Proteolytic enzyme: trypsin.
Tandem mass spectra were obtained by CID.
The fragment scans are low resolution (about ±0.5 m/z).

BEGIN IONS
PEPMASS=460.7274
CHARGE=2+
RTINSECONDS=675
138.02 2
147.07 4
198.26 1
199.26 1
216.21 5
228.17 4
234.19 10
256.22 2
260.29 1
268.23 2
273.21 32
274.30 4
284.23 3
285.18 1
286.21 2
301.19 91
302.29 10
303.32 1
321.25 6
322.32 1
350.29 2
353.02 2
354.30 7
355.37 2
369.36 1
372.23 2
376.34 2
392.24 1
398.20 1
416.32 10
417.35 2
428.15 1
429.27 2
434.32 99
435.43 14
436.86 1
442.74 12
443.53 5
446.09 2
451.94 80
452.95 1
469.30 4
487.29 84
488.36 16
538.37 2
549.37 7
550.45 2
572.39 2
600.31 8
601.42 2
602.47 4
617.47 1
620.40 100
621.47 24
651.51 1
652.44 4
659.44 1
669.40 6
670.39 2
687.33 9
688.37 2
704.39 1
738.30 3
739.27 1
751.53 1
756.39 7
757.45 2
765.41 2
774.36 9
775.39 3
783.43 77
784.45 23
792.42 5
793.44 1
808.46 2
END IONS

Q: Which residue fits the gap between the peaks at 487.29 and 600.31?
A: For a gap of 113.02, the match is leucine or isoleucine (L/I), with residue mass 113.08.

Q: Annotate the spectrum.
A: 147.07 (y1), 234.19 (y2), 321.25 (y3), 434.32 (y4), 549.37 (y5), 620.40 (y6), 783.43 (y7), 301.19 (b2), 372.23 (b3), 487.29 (b4), 600.31 (b5), 687.33 (b6), 774.36 (b7), 216.21 (y2-H2O), 416.32 (y4-H2O), 765.41 (y7-H2O), 354.30 (b3-H2O), 469.30 (b4-H2O), 669.40 (b6-H2O), 756.39 (b7-H2O), 273.21 (a2), 451.94 (precursor-H2O++), 355.37 (b3-H2O M+1), 417.35 (y4-H2O M+1), 435.43 (y4 M+1), 488.36 (b4 M+1), 550.45 (y5 M+1), 601.42 (b5 M+1), 621.47 (y6 M+1), 670.39 (b6-H2O M+1), 688.37 (b6 M+1), 757.45 (b7-H2O M+1), 775.39 (b7 M+1), 784.45 (y7 M+1)

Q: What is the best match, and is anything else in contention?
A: HYADLSSK, 99%

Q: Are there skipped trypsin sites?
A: Missed cleavages: none.

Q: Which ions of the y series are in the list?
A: y1, y2, y3, y4, y5, y6 and y7.

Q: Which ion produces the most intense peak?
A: The ion y6 accounts for m/z 620.40: the last 6 residues (ADLSSK), charge 1+.

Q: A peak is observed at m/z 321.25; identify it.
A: The annotation at m/z 321.25 is y3, which stands for the last 3 residues (SSK), charge 1+.